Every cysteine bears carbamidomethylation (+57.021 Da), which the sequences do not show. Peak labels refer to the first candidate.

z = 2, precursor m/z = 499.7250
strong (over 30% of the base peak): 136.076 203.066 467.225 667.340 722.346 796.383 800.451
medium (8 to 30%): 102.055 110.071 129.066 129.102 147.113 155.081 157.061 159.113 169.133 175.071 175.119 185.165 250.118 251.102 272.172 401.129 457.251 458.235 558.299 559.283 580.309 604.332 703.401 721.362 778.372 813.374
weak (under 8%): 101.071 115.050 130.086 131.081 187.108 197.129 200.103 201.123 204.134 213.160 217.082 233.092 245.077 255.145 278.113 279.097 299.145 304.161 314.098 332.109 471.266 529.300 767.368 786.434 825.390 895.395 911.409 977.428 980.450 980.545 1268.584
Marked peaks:
175.119: y1
304.161: y2
467.225: y3
580.309: y4
667.340: y5
796.383: y6
911.409: y7
203.066: b2
332.109: b3
778.372: y6-H2O
314.098: b3-H2O
401.129: b4-H2O
175.071: a2
102.055: imm(E)
136.076: imm(Y)
Candidate: SDESIYER (confidence 99%)
Molecular formula: C41H63N11O18 | Precursor mass error: +0.2 ppm | Matched intensity: 38% | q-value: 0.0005 | Measured neutral mass: 997.435 Da | Order not fixed by the main ion series: none

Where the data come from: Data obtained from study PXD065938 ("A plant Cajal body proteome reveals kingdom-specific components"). The analysed material came from Nicotiana benthamiana. Experimental condition: material: leaf nuclear fractions and isolated Cajal bodies; extract: fluorescence-activated sorted nuclei and particles, crosslink reversed; method: label-free, Orbitrap Exploris 480, top20 HCD; pooled peak list. Digestion enzyme: trypsin. These are deconvoluted peaks, so an ion of higher charge, the precursor included, can appear at its 1+ m/z.